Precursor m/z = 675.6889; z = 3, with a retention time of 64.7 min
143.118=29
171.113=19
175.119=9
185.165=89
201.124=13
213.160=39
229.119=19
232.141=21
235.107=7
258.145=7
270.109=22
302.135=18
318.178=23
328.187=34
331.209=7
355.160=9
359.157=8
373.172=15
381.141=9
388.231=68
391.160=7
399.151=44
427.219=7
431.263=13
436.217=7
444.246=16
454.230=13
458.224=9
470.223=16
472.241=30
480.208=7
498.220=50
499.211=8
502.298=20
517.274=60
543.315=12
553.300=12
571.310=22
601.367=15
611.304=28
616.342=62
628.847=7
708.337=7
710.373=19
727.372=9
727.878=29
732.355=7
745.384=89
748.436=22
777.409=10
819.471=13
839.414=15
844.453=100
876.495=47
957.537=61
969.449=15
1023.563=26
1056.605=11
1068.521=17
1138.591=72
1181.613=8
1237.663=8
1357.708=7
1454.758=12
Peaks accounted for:
ion	m/z
a2+	143.118
b2+	171.113
y1+	175.119
int(LS)	201.124
int(EV)	229.119
y2+	232.141
b3+	258.145
int(PGD)	270.109
int(SDV)	302.135
y3+	331.209
b4-H2O+	355.160
b4+	373.172
y4+	388.231
int(PGDE)	399.151
a5+	444.246
b5-H2O+	454.230
b5+	472.241
int(PGDEV)	498.220
y5+	517.274
a6+	543.315
b6-H2O+	553.300
b6+	571.310
int(PGDEVI)	611.304
y6+	616.342
y7-H2O+	727.372
y14++	727.878
y7+	745.384
y15++	777.409
y8+	844.453
y9+	957.537
b10+	969.449
y10+	1056.605
b11+	1068.521
b12+	1181.613
y13+	1357.708
y14+	1454.758
Potential peptides:
  GLSDVVPGDEVIVEVEGVGR, 99%
Mods: none
Chemical formula: C87H145N23O32
Precursor mass error: +1.1 ppm
Explained intensity: 63%
Bond coverage: 16 of 19
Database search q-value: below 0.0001
Measured neutral mass: 2024.045 Da
Order not fixed by the main ion series: G1-L2, G8-E10
Apparently also in the isolation window: IVDFGAFVAIGGGK (2+), giving b2+ 213.160, y4+ 318.178, b3+ 328.187, y5+ 431.263, y6+ 502.298, y7+ 601.367, y8+ 748.436, y9+ 819.471, y10+ 876.495, y11+ 1023.563, y12+ 1138.591, y13+ 1237.663

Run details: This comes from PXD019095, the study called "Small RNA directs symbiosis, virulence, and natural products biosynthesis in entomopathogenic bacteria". The sample originates from Photorhabdus laumondii. Proteins were subjected to digestion with trypsin. Source instrument: Q Exactive.